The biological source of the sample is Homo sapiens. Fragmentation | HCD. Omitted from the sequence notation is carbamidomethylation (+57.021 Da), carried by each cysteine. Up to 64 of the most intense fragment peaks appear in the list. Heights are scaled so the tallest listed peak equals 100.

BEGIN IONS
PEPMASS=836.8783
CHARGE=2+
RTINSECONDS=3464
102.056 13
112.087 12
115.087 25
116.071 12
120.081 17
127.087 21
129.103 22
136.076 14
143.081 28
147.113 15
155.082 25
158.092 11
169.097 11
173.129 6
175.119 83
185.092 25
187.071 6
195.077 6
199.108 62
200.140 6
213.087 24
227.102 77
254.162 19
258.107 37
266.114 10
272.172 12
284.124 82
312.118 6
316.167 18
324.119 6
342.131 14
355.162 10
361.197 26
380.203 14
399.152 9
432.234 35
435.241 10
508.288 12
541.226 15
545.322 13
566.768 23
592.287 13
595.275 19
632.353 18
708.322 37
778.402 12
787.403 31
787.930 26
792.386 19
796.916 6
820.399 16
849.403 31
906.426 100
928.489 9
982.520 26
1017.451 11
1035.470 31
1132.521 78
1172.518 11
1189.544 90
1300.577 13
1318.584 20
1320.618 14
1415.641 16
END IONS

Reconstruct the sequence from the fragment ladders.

A precursor at m/z 836.8783 with charge 2+ means a neutral mass of 1671.742 Da.

From a start of water plus a proton (19.018), the y ions read from the C-terminal end:
y1 175.119: +156.101 = R
y2 361.197: +186.078 = W
y3 432.234: +71.037 = A
y4 545.322: +113.088 = L/I
y5 632.353: +87.031 = S
y6 792.386: +160.033 = C(+57.02)
y7 849.403: +57.017 = G
y8 906.426: +57.023 = G
y9 1035.470: +129.044 = E
y10 1132.521: +97.051 = P
y11 1189.544: +57.023 = G
y12 1318.584: +129.040 = E
y13 1415.641: +97.057 = P
From the last y ion up to MH+: 257.11 = a gap, perhaps A + W, or E + Q

b ladder, read from the N-terminal end, beginning with a proton (1.007):
b2 143.081: +142.074 = possibly A + A
b3 258.107: +115.026 = D
b4 355.162: +97.055 = P
b(n) 541.226: +186.064 = a gap, perhaps W, or A + D, or E + G

What the steps support is (142.074 Da)DPEGPEGGCSLAWR; they leave the rest open. Any L could be I.

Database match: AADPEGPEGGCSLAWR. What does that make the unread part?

Gap 142.074 -> AA (142.074)
Peptide mass: 1671.731 Da (calculated).

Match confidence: 90%
What each peak is: 175.12 y1, 361.20 y2, 432.23 y3, 545.32 y4, 632.35 y5, 792.39 y6, 849.40 y7, 906.43 y8, 1035.47 y9, 1132.52 y10, 566.77 y10²⁺, 1189.54 y11, 595.28 y11²⁺, 1318.58 y12, 1415.64 y13, 708.32 y13²⁺, 143.08 b2, 258.11 b3, 355.16 b4, 541.23 b6, 158.09 y1-NH3, 1017.45 y9-H2O, 1172.52 y11-NH3, 1300.58 y12-H2O, 115.09 a2, 127.09 int GP-CO, 155.08 int GP, 185.09 int DP-CO, 187.07 int AD, 199.11 int PE-CO, 213.09 int DP, 227.10 int PE, 284.12 int ADP, 324.12 int DPE-H2O, 342.13 int DPE, 399.15 int DPEG, 102.06 imm(E), 112.09 imm(R-NH3)